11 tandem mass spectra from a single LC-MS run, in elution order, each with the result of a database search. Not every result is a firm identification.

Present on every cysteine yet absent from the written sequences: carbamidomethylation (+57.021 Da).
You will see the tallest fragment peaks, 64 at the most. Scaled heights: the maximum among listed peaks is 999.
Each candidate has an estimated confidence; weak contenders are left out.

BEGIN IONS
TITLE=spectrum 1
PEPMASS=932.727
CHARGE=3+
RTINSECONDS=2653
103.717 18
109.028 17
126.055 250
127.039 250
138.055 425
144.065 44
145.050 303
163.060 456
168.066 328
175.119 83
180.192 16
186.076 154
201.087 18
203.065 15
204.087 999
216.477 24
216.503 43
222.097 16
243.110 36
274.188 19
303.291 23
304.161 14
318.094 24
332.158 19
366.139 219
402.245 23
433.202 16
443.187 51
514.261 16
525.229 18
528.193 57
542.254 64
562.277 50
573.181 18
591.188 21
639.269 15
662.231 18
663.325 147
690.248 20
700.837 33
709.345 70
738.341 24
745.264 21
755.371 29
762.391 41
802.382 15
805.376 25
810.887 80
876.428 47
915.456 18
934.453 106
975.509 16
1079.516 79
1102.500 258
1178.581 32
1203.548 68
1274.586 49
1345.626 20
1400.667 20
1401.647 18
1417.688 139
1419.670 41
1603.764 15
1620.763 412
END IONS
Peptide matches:
#1 AENQVN[+1378.4757]VTCQVR, fairly confident, 90%
Share of listed intensity explained: 60% | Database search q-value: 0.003
Peak labels: HexNAc fragment at 138.055; HexNAc fragment at 144.065; HexNAc-2H2O at 168.066; y1 at 175.119; HexNAc-H2O at 186.076; b2 at 201.087; HexNAc at 204.087; int. NQ at 243.110; y2 at 274.188; HexHexNAc at 366.139; y3 at 402.245; b4 at 443.187; a5 at 514.261; b5-NH3 at 525.229; Hex2HexNAc at 528.193; b5 at 542.254; y4 at 562.277; b6-NH3 at 639.269; y5 at 663.325; Y0 2+ at 709.345; b7-NH3 at 738.341; b7 at 755.371; y6 at 762.391; Y1 2+ at 810.887; y7 at 876.428; y8 at 975.509; Y0 at 1417.688; Y1 at 1620.763

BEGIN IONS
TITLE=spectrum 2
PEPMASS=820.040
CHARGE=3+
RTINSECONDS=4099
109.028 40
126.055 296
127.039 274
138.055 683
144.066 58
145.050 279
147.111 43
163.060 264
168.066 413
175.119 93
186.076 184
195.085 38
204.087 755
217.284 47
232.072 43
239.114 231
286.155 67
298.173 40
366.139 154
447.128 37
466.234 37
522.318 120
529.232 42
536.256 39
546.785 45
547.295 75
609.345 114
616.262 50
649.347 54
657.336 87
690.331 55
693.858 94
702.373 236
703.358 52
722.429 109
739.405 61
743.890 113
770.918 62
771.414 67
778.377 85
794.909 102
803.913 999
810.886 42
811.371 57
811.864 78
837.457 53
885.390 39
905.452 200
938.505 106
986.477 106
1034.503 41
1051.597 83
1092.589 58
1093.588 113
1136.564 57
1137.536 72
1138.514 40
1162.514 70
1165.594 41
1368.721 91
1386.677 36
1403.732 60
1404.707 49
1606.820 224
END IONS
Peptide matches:
#1 THN[+1054.3700]LTDLSPHLR, fairly confident, 90%
Share of listed intensity explained: 61% | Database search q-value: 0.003
Peak labels: HexNAc fragment at 138.055; HexNAc fragment at 144.066; HexNAc-2H2O at 168.066; y1 at 175.119; HexNAc-H2O at 186.076; HexNAc at 204.087; b2 at 239.114; int. LSP at 298.173; HexHexNAc at 366.139; b4 at 466.234; y4 at 522.318; y5 at 609.345; Y0 2+ at 702.373; y6 at 722.429; b7-NH3 at 778.377; Y1 2+ at 803.913; y7 at 837.457; Y2 2+ at 905.452; y8 at 938.505; Y3 2+ at 986.477; y9 at 1051.597; Y0 at 1403.732; Y1 at 1606.820

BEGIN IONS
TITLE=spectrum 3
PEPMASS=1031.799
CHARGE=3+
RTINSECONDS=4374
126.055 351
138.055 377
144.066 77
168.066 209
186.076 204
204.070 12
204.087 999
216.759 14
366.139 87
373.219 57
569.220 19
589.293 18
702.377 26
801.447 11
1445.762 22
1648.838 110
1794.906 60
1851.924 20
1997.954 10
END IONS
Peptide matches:
#1 AN[+1647.6132]STGTLVITDPTR, fairly confident, 90%
Share of listed intensity explained: 85% | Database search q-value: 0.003
Peak labels: HexNAc fragment at 138.055; HexNAc fragment at 144.066; HexNAc-2H2O at 168.066; HexNAc-H2O at 186.076; HexNAc at 204.087; HexHexNAc at 366.139; y3 at 373.219; y5 at 589.293; y6 at 702.377; y7 at 801.447; Y0 at 1445.762; Y1 at 1648.838; Y1+Fuc at 1794.906; Y2 at 1851.924; Y2+Fuc at 1997.954

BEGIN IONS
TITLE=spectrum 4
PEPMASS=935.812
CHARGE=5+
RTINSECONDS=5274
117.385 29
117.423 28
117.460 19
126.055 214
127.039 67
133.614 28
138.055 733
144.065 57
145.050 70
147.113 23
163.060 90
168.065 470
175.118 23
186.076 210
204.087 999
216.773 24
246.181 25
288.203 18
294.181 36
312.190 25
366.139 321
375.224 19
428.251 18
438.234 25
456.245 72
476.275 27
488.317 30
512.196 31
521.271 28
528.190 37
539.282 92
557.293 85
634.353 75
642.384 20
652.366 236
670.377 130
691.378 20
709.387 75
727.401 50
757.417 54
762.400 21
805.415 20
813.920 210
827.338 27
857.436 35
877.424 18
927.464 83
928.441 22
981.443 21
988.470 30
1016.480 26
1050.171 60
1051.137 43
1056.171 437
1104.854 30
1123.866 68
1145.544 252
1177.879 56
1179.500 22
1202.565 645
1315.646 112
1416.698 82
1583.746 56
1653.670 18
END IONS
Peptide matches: no confident match

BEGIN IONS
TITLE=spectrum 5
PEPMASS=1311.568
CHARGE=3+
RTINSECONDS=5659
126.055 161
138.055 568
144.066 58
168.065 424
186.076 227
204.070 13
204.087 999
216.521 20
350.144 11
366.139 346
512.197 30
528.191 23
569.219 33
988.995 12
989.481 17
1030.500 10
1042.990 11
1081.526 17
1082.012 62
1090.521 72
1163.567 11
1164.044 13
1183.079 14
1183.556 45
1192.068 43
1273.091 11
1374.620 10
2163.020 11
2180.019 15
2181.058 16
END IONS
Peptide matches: not identified

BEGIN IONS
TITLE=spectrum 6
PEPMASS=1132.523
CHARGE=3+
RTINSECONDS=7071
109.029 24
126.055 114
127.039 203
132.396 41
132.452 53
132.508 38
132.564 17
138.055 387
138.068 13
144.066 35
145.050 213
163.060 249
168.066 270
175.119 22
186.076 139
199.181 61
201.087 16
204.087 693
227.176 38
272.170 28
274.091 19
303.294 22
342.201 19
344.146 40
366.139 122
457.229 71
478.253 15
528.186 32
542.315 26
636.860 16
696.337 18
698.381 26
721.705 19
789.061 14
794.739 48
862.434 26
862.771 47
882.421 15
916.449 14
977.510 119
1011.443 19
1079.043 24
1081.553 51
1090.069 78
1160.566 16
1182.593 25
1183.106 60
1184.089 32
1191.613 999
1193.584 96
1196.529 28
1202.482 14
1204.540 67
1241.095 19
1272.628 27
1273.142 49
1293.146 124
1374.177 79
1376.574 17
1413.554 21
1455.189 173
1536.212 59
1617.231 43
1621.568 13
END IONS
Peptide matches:
#1 AELDLRPHGLGLFEN[+1216.4229]SSAPR, fairly confident, 90%
Share of listed intensity explained: 63% | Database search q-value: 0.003
Peak labels: HexNAc fragment at 138.055; HexNAc fragment at 144.066; HexNAc-2H2O at 168.066; y1 at 175.119; HexNAc-H2O at 186.076; b2 at 201.087; HexNAc at 204.087; y2 at 272.170; int. LDL at 342.201; HexHexNAc at 366.139; Hex2HexNAc at 528.186; b12 2+ at 636.860; b6 at 698.381; Y1 3+ at 794.739; Y2 3+ at 862.434; Y2 3+ isotope at 862.771; Y3 3+ at 916.449; Y0 2+ at 1090.069; Y1 2+ at 1191.613; Y2 2+ at 1293.146; Y3 2+ at 1374.177; Y4 2+ at 1455.189; Y5 2+ at 1536.212

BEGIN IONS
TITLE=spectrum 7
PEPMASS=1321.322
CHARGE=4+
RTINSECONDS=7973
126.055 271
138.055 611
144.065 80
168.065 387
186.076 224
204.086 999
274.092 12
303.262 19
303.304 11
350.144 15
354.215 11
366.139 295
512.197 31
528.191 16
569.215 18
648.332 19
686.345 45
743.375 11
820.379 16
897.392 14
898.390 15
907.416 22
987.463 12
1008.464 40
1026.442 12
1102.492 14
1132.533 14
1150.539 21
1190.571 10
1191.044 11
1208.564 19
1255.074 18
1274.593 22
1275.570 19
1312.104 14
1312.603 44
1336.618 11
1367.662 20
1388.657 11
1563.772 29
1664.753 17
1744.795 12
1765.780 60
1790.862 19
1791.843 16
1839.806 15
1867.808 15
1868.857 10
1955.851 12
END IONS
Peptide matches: unidentified

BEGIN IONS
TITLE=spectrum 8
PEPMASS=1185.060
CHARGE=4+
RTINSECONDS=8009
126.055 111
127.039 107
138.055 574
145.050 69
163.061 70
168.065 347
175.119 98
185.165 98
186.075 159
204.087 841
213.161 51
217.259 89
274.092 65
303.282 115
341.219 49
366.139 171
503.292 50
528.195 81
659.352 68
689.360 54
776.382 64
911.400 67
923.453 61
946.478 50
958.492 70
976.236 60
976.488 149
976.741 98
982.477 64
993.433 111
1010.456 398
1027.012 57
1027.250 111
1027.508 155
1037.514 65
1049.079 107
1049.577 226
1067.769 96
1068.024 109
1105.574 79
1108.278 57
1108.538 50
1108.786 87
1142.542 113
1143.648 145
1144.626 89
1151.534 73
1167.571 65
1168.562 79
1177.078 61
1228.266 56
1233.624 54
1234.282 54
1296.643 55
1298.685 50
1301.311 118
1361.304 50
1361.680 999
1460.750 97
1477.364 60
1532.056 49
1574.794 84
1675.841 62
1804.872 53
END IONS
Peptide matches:
#1 LVQAEYWHDPIKEDVYRNHSIFLADINQER, glycosylated (about 1038 Da of glycan, composition uncertain), fairly confident, 90%
Peak labels: HexNAc fragment at 138.055; HexNAc-2H2O at 168.065; y1 at 175.119; a2 at 185.165; HexNAc-H2O at 186.075; HexNAc at 204.087; b2 at 213.161; b3 at 341.219; HexHexNAc at 366.139; Hex2HexNAc at 528.195; y5 at 659.352; y8 at 958.492; Y1 4+ at 976.236; Y1 4+ isotope at 976.488; Y1 4+ 2nd isotope at 976.741; Y2 4+ at 1027.012; b8 at 1027.508; y9 at 1105.574; b9 at 1142.542; Y0 3+ at 1233.624; Y1 3+ at 1301.311

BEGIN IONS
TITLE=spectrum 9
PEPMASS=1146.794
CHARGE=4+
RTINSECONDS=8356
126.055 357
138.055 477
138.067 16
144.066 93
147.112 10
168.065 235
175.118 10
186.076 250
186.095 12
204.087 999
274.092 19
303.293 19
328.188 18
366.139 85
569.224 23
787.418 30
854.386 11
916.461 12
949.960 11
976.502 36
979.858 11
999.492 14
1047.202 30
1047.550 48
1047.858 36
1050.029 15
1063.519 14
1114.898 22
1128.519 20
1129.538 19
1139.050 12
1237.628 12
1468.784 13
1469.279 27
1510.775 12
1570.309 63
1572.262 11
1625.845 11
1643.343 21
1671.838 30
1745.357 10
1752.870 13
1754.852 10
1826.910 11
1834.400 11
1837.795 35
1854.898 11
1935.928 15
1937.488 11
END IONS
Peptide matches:
#1 VDIIVAN[+1647.6132]LTVTDKDQPHTPAWNAVYR, fairly confident, 90%
Share of listed intensity explained: 75% | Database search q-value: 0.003
Peak labels: HexNAc fragment at 138.055; HexNAc fragment at 144.066; HexNAc-2H2O at 168.065; y1 at 175.118; HexNAc-H2O at 186.076; HexNAc at 204.087; b3 at 328.188; HexHexNAc at 366.139; y16 2+ at 949.960; y8 at 976.502; y17 2+ at 999.492; Y1 3+ at 1047.202; y18 2+ at 1050.029; Y2 3+ at 1114.898; Y0 2+ at 1468.784; Y0 2+ isotope at 1469.279; Y1 2+ at 1570.309; b15 at 1625.845; Y1+Fuc 2+ at 1643.343; Y2 2+ at 1671.838; Y3 2+ at 1752.870

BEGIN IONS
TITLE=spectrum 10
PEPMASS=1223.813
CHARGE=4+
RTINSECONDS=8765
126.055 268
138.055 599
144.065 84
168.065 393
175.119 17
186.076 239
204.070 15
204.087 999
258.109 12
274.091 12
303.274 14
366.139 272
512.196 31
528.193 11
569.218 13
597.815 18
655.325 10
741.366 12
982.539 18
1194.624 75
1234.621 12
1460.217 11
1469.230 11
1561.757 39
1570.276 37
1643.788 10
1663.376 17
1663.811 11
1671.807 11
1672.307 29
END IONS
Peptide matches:
#1 QEDLSVGSVLLTVNATDPDSLQHQTIR with an N-glycan of about 1956 Da, composition not settled, fairly confident, 90%
Peak labels: HexNAc fragment at 138.055; HexNAc fragment at 144.065; HexNAc-2H2O at 168.065; y1 at 175.119; HexNAc-H2O at 186.076; HexNAc at 204.087; b2 at 258.109; HexHexNAc at 366.139; HexHexNAcFuc at 512.196; Hex2HexNAc at 528.193; y10 2+ at 597.815; y11 2+ at 655.325; y13 2+ at 741.366; y8 at 982.539; y10 at 1194.624; Y1 2+ at 1570.276; Y2 2+ at 1671.807; Y2 2+ isotope at 1672.307

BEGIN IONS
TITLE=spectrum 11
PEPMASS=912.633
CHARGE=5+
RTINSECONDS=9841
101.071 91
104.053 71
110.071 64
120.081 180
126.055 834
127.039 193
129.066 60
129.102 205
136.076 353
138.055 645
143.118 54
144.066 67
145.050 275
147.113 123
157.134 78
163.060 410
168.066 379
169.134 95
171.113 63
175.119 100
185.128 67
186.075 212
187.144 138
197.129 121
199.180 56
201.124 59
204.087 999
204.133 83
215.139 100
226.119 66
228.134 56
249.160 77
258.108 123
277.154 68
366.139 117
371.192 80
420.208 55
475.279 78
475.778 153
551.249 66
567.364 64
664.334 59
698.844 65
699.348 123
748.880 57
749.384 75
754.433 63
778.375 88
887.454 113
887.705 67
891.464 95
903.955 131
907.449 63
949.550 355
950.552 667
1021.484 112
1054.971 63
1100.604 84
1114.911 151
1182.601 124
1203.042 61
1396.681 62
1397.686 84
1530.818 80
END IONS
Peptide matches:
#1 N[+1216.4229]GTHFDIDKDPLVTMKPGTGTLIINIMSEGK, fairly confident, 90%
Share of listed intensity explained: 39% | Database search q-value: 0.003
Peak labels: M immonium at 104.053; H immonium at 110.071; F immonium at 120.081; y1-H2O at 129.102; HexNAc fragment at 138.055; HexNAc fragment at 144.066; y1 at 147.113; HexNAc-2H2O at 168.066; HexNAc-H2O at 186.075; HexNAc at 204.087; y2 at 204.133; HexHexNAc at 366.139; y4 at 420.208; y5 at 551.249; y6 at 664.334; y7 at 778.375; y8 at 891.464; y21 2+ at 1100.604; Y0 3+ at 1114.911; Y1 3+ at 1182.601; y15 at 1530.818

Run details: Organism(s): Homo sapiens. Recorded for this sample: material: brain tissue; clinical group: idiopathic Parkinson's disease. Digestion enzyme: trypsin. Fragment spectra were generated by HCD and measured on Q Exactive HF.